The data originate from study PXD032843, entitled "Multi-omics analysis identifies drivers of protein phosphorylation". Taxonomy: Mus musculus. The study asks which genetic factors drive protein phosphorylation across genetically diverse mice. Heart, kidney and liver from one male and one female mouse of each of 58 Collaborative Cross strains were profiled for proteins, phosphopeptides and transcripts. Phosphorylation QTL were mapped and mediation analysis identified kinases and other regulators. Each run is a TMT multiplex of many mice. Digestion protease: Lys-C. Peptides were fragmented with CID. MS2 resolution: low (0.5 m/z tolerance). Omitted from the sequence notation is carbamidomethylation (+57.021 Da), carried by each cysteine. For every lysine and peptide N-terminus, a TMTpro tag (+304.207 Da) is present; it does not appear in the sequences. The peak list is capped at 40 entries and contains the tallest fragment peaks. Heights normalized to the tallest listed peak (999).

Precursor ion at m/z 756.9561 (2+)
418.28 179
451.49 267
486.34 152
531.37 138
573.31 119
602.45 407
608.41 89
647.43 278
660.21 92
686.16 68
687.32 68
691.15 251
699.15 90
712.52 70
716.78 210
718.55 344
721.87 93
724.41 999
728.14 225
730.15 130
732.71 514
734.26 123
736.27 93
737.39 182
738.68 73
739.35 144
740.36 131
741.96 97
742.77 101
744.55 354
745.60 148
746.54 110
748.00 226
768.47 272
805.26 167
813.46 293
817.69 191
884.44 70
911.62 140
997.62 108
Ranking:
#1 IIAPS(ph)PVK (confident, 99%)
Formula: C55[13C]14H120N11[15N]4O19P
Backbone bonds with an ion: 4 of 7
Protein: Band 4.1-like protein 4A (Epb41l4a, P52963)
Location: 385-392
Species: Mus musculus
Stretches of unproven order: P4-S5, P6-K8
Peak assignments:
602.45 b3
813.46 y5-98
647.43 y3
768.47 b5-98
748.00 precursor-18^2+
418.28 b1
911.62 y5
531.37 b2
997.62 y7-98
884.44 y6-98